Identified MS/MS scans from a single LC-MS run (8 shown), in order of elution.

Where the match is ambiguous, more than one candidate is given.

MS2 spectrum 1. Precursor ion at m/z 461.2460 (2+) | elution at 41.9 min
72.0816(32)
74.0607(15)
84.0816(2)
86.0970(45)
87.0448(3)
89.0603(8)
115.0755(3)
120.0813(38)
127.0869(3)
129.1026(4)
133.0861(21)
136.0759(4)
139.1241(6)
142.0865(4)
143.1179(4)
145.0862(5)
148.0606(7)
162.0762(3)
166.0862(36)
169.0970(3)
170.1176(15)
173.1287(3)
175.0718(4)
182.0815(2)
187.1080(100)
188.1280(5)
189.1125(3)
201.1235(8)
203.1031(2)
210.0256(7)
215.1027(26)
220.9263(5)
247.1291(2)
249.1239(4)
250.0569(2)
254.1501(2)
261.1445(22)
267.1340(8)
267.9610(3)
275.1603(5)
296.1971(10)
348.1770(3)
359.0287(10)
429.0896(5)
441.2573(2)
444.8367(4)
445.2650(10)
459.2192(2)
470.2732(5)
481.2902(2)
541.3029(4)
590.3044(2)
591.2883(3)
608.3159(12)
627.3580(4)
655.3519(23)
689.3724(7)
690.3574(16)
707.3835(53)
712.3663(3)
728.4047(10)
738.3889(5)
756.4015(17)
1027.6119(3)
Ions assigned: immonium V = 72.0816; immonium T = 74.0607; immonium F = 120.0813; y1 = 166.0862; a2 = 187.1080; b2 = 215.1027; y2-H2O = 249.1239; y2 = 267.1340; internal VRAN = 441.2573; b4 = 470.2732; y5-H2O = 590.3044; y5-NH3 = 591.2883; y5 = 608.3159; a6 = 627.3580; b6 = 655.3519; y6-H2O = 689.3724; y6-NH3 = 690.3574; y6 = 707.3835; a7 = 728.4047; b7-H2O = 738.3889; b7 = 756.4015
Best match: DVVRANTF
Certainty: high
Competing matches: none
Modifications: none
Calculated monoisotopic mass: 920.4716 Da
Precursor mass error: +6.4 ppm

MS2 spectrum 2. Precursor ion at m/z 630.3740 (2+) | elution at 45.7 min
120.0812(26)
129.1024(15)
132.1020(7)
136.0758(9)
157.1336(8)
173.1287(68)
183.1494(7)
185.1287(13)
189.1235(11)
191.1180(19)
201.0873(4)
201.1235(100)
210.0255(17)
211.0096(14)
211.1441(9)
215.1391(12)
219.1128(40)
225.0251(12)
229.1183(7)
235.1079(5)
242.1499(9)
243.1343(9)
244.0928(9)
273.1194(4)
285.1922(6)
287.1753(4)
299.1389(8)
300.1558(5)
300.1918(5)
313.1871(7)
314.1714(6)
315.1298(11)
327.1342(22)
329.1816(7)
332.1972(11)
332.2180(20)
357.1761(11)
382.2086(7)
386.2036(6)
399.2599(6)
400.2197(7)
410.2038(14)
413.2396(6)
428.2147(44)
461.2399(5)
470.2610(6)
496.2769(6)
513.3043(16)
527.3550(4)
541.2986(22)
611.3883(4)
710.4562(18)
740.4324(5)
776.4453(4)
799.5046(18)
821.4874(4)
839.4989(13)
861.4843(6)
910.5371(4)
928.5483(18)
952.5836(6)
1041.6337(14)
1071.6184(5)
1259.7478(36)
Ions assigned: immonium F = 120.0812; y2 = 189.1235; a2 = 191.1180; b2 = 219.1128; internal IEG = 300.1558; internal AIE = 314.1714; b3 = 332.1972; y4 = 399.2599; b4 = 461.2399; y5 = 527.3550; y8 = 799.5046; b8 = 861.4843; y9-H2O = 910.5371; y9 = 928.5483; y10 = 1041.6337; b10 = 1071.6184
Best match: FAIEGSKKPIVA
Certainty: high
Competing matches: none
Modifications: none
Calculated monoisotopic mass: 1258.7285 Da
Precursor mass error: +3.9 ppm

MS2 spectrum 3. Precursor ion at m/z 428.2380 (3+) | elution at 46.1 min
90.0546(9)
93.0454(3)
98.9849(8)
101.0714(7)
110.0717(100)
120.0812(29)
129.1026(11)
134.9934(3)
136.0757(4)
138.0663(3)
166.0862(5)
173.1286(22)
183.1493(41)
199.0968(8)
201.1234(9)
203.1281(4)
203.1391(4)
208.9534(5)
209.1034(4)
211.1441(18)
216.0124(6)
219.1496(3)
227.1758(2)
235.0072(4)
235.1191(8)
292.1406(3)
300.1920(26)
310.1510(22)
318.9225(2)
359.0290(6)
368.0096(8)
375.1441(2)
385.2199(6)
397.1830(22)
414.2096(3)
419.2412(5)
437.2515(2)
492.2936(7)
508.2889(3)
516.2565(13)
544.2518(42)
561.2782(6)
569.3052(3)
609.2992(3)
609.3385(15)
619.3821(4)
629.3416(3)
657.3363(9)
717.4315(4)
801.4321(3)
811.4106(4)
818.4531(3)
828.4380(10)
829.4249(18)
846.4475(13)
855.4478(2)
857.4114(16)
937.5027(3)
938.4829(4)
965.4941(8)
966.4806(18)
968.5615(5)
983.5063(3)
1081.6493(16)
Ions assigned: y1 = 90.0546; a1 = 101.0714; immonium H = 110.0717; immonium F = 120.0812; internal PI-CO = 183.1493; b3-NH3²⁺ = 199.0968; y2 = 203.1391; internal AH = 209.1034; internal PI = 211.1441; internal HP = 235.1191; internal TAH-H2O = 292.1406; y3 = 300.1920; internal TAH = 310.1510; b3-NH3 = 397.1830; b3 = 414.2096; y4-H2O = 419.2412; y4 = 437.2515; y5 = 508.2889; b4-NH3 = 544.2518; b4 = 561.2782; y10-NH3²⁺ = 569.3052; y6 = 609.3385; b5-NH3 = 657.3363; a7 = 818.4531; b7-H2O = 828.4380; b7-NH3 = 829.4249; b7 = 846.4475; b8-H2O = 965.4941; b8-NH3 = 966.4806; b8 = 983.5063
Best match: QERFLTAHPIA
Certainty: high
Competing matches: none
Modifications: none
Calculated monoisotopic mass: 1281.6830 Da
Precursor mass error: +7.2 ppm

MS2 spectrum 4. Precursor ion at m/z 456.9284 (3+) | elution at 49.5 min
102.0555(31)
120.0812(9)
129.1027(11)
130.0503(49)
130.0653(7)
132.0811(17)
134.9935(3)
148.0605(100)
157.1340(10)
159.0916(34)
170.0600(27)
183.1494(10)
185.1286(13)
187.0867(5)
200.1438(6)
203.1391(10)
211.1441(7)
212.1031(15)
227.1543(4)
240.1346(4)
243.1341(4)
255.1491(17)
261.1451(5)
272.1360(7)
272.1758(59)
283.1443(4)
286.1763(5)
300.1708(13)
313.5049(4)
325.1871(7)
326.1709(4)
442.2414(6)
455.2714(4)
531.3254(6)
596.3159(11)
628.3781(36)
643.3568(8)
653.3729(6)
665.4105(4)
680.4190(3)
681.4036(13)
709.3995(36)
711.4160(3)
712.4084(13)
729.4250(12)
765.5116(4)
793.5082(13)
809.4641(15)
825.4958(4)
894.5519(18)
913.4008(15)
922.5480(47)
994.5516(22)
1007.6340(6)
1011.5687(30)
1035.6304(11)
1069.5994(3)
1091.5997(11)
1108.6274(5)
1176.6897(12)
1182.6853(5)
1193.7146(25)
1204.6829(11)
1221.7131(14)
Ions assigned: immonium E = 102.0555; y1-H2O = 130.0503; y1 = 148.0605; immonium W = 159.0916; internal PL-CO = 183.1494; internal PL = 211.1441; y2-H2O = 243.1341; y2 = 261.1451; a2 = 272.1758; b2 = 300.1708; internal QRLG = 455.2714; y8-H2O = 922.5480; b8-NH3 = 994.5516; b8 = 1011.5687; y9 = 1069.5994; b9-NH3 = 1091.5997; b9 = 1108.6274; y10 = 1182.6853; a10 = 1193.7146; b10-NH3 = 1204.6829; b10 = 1221.7131
Best match: WIEKQRLGPLE
Certainty: high
Competing matches: none
Modifications: none
Calculated monoisotopic mass: 1367.7561 Da
Precursor mass error: +5.3 ppm

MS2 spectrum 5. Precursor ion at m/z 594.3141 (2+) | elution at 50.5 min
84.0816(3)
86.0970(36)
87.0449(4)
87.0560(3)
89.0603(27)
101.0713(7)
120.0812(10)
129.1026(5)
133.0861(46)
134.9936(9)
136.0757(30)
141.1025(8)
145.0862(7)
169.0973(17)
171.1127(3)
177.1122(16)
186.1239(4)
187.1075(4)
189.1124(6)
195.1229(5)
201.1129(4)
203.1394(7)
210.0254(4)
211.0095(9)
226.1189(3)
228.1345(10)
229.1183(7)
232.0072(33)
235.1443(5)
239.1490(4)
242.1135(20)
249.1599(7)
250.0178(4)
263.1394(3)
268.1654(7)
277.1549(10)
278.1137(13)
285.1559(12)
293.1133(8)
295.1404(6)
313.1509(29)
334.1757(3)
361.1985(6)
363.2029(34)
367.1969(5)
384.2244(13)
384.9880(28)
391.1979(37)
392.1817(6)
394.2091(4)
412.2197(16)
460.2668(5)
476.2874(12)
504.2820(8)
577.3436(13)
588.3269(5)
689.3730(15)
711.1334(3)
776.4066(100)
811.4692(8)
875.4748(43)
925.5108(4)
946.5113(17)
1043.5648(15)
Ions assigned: immonium Q = 101.0713; internal GPA = 226.1189; b3 = 242.1135; internal PAV = 268.1654; a4 = 285.1559; b4-H2O = 295.1404; b4 = 313.1509; y2 = 361.1985; a5 = 384.2244; b5-H2O = 394.2091; b5 = 412.2197; y3 = 460.2668; y4 = 588.3269; y5 = 689.3730; y6 = 776.4066; y7 = 875.4748; y8 = 946.5113; y9 = 1043.5648
Best match: SGPAVSTQVRW
Certainty: high
Competing matches: none
Modifications: none
Calculated monoisotopic mass: 1186.6095 Da
Precursor mass error: +3.5 ppm

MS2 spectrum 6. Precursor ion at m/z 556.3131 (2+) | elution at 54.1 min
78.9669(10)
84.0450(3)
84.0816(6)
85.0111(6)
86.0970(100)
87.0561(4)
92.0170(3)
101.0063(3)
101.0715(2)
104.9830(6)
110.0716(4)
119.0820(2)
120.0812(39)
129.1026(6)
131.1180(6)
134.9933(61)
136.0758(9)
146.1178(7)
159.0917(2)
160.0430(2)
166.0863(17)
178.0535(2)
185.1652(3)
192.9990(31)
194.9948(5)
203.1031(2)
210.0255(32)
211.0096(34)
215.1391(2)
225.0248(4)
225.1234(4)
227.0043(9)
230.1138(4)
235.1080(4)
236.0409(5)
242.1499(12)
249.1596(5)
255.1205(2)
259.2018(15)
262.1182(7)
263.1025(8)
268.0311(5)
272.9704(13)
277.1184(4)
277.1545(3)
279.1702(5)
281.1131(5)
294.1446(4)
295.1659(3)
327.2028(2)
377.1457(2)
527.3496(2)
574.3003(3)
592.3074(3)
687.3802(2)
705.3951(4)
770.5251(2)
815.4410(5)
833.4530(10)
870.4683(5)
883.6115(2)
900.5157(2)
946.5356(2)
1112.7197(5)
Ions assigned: immonium Q-NH3 = 84.0450; immonium K-NH3 = 84.0816; immonium L/I = 86.0970; immonium Q = 101.0715; immonium F = 120.0812; immonium Y = 136.0758; y1 = 166.0863; b2-NH3 = 225.1234; b2 = 242.1499; y2 = 279.1702; b7-H2O = 815.4410; b7 = 833.4530; y7 = 870.4683; b8 = 946.5356
Best match: LQYKQATIF
Certainty: fairly high
Competing matches: none
Modifications: none
Calculated monoisotopic mass: 1110.6073 Da
Precursor mass error: +3.9 ppm

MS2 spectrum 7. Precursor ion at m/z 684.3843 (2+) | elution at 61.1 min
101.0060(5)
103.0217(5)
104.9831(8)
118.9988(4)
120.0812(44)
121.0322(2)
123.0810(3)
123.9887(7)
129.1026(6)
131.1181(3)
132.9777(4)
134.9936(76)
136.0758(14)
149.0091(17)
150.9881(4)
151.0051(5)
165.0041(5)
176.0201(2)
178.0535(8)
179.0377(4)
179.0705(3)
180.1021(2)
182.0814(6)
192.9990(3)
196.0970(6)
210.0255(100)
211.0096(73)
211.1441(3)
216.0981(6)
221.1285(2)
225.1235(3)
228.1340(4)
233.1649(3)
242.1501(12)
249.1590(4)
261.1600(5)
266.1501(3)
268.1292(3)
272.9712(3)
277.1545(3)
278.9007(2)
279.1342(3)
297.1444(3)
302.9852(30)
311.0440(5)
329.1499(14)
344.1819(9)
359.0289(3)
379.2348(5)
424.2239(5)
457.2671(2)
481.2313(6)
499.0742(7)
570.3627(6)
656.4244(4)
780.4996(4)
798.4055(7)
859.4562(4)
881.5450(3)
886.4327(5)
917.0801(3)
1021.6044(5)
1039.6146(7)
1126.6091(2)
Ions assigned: immonium F = 120.0812; immonium Y = 136.0758; y1 = 182.0814; b2-NH3 = 225.1235; b2 = 242.1501; y2 = 329.1499; b5 = 570.3627; b7 = 780.4996; y7 = 798.4055; b8 = 881.5450; b10-H2O = 1021.6044; b10 = 1039.6146; y10 = 1126.6091
Best match: IQKISPLTGTFY
Certainty: high
Competing matches: none
Modifications: none
Calculated monoisotopic mass: 1366.7497 Da
Precursor mass error: +3.2 ppm

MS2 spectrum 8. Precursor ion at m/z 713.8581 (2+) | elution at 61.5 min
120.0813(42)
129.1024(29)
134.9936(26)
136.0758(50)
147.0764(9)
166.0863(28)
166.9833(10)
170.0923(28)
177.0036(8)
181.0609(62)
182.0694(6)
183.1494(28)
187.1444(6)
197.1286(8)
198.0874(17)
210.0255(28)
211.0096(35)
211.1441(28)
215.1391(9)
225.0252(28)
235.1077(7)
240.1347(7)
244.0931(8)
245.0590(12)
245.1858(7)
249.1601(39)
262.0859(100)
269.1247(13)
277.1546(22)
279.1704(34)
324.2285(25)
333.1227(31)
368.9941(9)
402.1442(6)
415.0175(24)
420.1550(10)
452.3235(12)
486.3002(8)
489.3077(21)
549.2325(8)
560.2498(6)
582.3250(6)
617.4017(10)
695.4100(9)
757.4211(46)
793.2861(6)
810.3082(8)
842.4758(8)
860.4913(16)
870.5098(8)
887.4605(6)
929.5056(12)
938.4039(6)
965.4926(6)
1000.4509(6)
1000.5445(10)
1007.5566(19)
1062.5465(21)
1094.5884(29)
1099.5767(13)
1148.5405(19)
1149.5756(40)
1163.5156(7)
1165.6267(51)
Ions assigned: immonium F = 120.0813; y1 = 166.0863; b2-CH4SO = 198.0874; b2-NH3 = 245.0590; b2 = 262.0859; b3-CH4SO = 269.1247; y2 = 279.1704; internal PII = 324.2285; b3 = 333.1227; b4-H2O = 402.1442; b4 = 420.1550; internal KPII = 452.3235; y4 = 489.3077; y5 = 617.4017; b7-NH3 = 793.2861; b7 = 810.3082; y7-H2O = 842.4758; y7 = 860.4913; b8 = 938.4039; y8 = 1007.5566; y9 = 1094.5884; b10 = 1148.5405; y10 = 1165.6267
Best match: NM[+15.9949]ASFNEKPIIF
Certainty: high
Competing matches: none
Modifications: oxidation on M2
Calculated monoisotopic mass: 1425.6962 Da
Precursor mass error: +3.8 ppm

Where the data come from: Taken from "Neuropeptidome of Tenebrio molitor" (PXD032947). The sample was sourced from Tenebrio molitor. Peptidomic survey of neuropeptides, neuropeptide-like peptides and protein hormones in the central nervous system of the mealworm beetle, combining transcriptome-based precursor prediction with mass spectrometry. This deposited run is a nanoLC-MS/MS analysis of a nervous tissue extract for peptide identification, without experimental groups. The spectra come from peptides that were not subjected to protease digestion. The spectra were recorded on Q Exactive.